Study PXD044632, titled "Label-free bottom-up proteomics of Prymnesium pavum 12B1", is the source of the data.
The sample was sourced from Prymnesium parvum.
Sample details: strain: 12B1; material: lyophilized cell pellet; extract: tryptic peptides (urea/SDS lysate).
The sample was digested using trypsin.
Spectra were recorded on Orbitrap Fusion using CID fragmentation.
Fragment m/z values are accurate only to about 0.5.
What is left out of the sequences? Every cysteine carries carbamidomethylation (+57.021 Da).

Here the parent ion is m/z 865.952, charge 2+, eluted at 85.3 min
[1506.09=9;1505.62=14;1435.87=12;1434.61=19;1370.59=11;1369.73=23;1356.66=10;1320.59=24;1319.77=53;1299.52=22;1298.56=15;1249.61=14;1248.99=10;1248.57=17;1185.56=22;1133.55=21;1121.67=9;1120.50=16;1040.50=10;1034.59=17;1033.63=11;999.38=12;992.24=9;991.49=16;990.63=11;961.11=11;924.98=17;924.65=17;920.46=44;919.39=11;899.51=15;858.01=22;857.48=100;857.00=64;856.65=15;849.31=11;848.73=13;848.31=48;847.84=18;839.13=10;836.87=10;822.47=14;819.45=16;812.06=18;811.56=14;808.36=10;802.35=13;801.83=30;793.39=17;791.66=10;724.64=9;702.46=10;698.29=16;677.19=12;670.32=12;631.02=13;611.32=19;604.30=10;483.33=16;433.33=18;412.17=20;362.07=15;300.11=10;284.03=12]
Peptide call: KPADAQSLTSWLASQK
Certainty: almost certain
PTMs: none | Elemental formula: C76H123N21O25 | Calculated mass: 1729.8999 Da | Intensity explained: 44% | Cleavages seen: 12 of 15 | Order not fixed by the main ion series: K1-P2, S14-K16
Matched peaks:
- 857.00: precursor-H2O++
- 1319.77: y12
- 920.46: y8
- 1320.59: y12 M+1
- 1369.73: b13
- 1185.56: b11
- 412.17: b4
- 611.32: b6
- 1434.61: y13
- 433.33: y4
- 1248.57: y11
- 483.33: b5
- 1120.50: y10
- 819.45: y7
- 698.29: b7
- 1298.56: b12
- 362.07: y3
- 811.56: b8
- 1505.62: y14
- 802.35: y7-NH3 or y15++
- 670.32: a7
- 999.38: b10
- 1033.63: y9
- 1370.59: b13 M+1
- 1121.67: y10 M+1